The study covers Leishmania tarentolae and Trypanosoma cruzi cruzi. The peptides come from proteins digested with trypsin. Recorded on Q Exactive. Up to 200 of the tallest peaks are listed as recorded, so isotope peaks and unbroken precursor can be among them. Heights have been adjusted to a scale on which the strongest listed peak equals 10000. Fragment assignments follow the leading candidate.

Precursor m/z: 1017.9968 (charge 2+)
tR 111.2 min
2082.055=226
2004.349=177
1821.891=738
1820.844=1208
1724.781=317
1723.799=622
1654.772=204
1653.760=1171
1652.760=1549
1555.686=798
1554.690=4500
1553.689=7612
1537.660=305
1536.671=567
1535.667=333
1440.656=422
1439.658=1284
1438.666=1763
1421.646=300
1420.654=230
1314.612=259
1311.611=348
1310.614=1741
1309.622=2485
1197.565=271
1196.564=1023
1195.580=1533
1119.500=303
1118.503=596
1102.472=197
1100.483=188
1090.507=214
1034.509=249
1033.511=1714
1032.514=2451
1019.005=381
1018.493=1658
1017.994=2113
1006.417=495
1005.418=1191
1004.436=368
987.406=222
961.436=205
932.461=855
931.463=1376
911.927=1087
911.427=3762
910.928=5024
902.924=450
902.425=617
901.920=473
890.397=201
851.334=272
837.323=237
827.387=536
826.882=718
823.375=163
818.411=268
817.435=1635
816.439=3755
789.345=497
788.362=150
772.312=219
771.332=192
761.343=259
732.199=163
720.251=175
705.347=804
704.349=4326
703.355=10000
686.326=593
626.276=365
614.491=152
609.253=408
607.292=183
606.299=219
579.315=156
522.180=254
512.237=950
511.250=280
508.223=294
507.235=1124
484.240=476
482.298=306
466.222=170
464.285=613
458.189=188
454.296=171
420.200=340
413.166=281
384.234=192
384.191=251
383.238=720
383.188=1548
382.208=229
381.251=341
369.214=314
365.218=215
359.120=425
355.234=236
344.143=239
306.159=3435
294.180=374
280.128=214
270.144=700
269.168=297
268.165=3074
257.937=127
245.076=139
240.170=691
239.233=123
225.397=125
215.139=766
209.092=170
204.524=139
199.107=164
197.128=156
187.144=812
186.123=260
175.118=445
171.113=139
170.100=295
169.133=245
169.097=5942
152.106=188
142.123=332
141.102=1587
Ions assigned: y1 at 175.118, y2 at 306.159, y3 at 420.200, y4 at 507.235, y5 at 606.299, y6 at 703.355, y7 at 816.439, y8 at 931.463, y9 at 1032.514, y10 at 1195.580, y11 at 1309.622, y12 at 1438.666, y13 at 1553.689, y14 at 1652.760, y14(2+) at 826.882, y15 at 1723.799, y16 at 1820.844, y16(2+) at 910.928, b2 at 215.139, b5 at 482.298, y6-NH3 at 686.326, y12-H2O at 1420.654, y12-NH3 at 1421.646, y13-H2O at 1535.667, y13-NH3 at 1536.671, y16-H2O(2+) at 901.920, y16-NH3(2+) at 902.425, b2-H2O at 197.128, b3-H2O at 294.180, b4-H2O at 365.218, b5-H2O at 464.285, b6-H2O at 579.315, b8-NH3 at 823.375, b12-H2O at 1314.612, a2 at 187.144, p(2+) at 1017.994, int(PA-CO) at 141.102, int(PA) at 169.097, int(AV) at 171.113, int(TP) at 199.107, int(N[Deamidated]E) at 245.076, int(PAV) at 268.165, int(TPA) at 270.144, int(VN[Deamidated]E) at 344.143, int(N[Deamidated]EN) at 359.120, int(TPAV) at 369.214, int(VN[Deamidated]EN) at 458.189, int(PAVN[Deamidated]E) at 512.237, int(N[Deamidated]ENY) at 522.180, int(PAVN[Deamidated]EN) at 626.276, int(PA) iso1 at 170.100, int(PAV) iso1 at 269.168, y14(2+) iso1 at 827.387, y16-NH3(2+) iso1 at 902.924, y16(2+) iso1 at 911.427, y16(2+) iso2 at 911.927, y8 iso1 at 932.461, p(2+) iso1 at 1018.493, y9 iso1 at 1033.511, y9 iso2 at 1034.509, y12 iso1 at 1439.658, y12 iso2 at 1440.656, y13 iso1 at 1554.690, y13 iso2 at 1555.686, y14 iso1 at 1653.760, y14 iso2 at 1654.772
Best candidate: LTPAVN[Deamidated]ENYTDIPVSNMR
ID confidence: 99%
Next best: none found
Molecular formula: C87H139N23O31S
Monoisotopic mass: 2033.9728 Da
Backbone bonds with an ion: 16 of 17
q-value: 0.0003
Precursor neutral mass: 2033.979 Da